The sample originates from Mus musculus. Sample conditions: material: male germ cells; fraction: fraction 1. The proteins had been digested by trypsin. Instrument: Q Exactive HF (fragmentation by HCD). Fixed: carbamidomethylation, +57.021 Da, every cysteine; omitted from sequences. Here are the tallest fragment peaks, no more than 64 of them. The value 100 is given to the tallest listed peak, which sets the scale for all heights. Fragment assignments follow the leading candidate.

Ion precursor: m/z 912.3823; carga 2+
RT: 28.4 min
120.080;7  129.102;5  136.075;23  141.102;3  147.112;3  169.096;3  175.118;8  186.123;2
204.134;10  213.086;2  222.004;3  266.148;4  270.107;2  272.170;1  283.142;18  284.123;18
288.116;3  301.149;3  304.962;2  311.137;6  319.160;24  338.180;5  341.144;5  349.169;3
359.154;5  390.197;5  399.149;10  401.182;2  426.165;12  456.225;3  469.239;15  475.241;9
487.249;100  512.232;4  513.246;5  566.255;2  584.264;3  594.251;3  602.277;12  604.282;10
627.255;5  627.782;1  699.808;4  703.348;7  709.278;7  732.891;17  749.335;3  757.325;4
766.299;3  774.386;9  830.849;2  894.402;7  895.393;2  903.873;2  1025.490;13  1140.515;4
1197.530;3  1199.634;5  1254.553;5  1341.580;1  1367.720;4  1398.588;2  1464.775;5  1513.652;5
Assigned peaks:
  175.118 y1 +R
  338.180 y2 +Y
  475.241 y3 +H
  604.282 y4 +E
  703.348 y5 +V
  774.386 y6 +A
  1025.490 y8 +NH
  513.246 y8(2+)
  1140.515 y9 +N[Deamidated]
  1197.530 y10 +G
  1254.553 y11 +G
  627.782 y11(2+)
  1341.580 y12 +S
  699.808 y13(2+) +G
  1513.652 y14 +D
  757.325 y14(2+)
  830.849 y15(2+) +F
  311.137 b2 +YF
  426.165 b3 +D
  283.142 a2
  903.873 p-NH3(2+)
  120.080 immonium F
  136.075 immonium Y
Top candidate: YFDGSGGN[Deamidated]NHAVEHYR (99%)
PTMs: deamidation on N8
Molecular formula: C79H106N24O27
Calculated mass: 1822.7659 Da
Precursor error: -8.7 ppm
Bond coverage: 14 of 15
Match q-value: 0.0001
Protein's organism: Mus musculus
Stretches of unproven order: N9-H10